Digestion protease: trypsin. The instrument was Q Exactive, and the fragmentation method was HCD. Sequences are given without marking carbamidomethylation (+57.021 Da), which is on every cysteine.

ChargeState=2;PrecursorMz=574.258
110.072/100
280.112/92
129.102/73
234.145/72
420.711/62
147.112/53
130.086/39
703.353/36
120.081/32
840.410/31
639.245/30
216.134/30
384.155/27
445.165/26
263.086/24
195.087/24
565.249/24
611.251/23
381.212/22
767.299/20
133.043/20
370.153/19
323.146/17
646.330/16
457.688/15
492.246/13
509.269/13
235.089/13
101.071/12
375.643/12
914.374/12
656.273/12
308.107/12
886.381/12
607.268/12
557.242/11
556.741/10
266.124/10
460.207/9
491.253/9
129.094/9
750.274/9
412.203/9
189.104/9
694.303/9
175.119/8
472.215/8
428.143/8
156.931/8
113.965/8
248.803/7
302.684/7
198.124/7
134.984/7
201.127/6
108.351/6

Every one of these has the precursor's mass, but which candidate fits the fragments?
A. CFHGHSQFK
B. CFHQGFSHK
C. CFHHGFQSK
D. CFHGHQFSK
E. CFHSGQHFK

Option: D; peptide: CFHGHQFSK. Counting the matched b and y ions gives 9 for A, 6 for B, 11 for C, 15 for D and 6 for E.

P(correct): 0.99
Peak identities:
  101.07 imm Q
  110.07 imm H
  120.08 imm F
  129.10 y1-H2O
  130.09 y1-NH3
  133.04 a1
  147.11 y1
  195.09 internal HG
  216.13 y2-H2O
  234.15 y2
  266.12 internal HQ
  280.11 a2
  308.11 b2
  323.15 internal GHQ
  375.64 b6-NH3++
  381.21 y3
  384.16 b6++
  420.71 y7++
  445.17 b3
  457.69 b7++
  460.21 internal HGHQ
  492.25 y4-NH3
  509.27 y4
  565.25 precursor-H2O++
  611.25 a5
  639.25 b5
  646.33 y5
  703.35 y6
  750.27 b6-NH3
  767.30 b6
  840.41 y7
  886.38 a7
  914.37 b7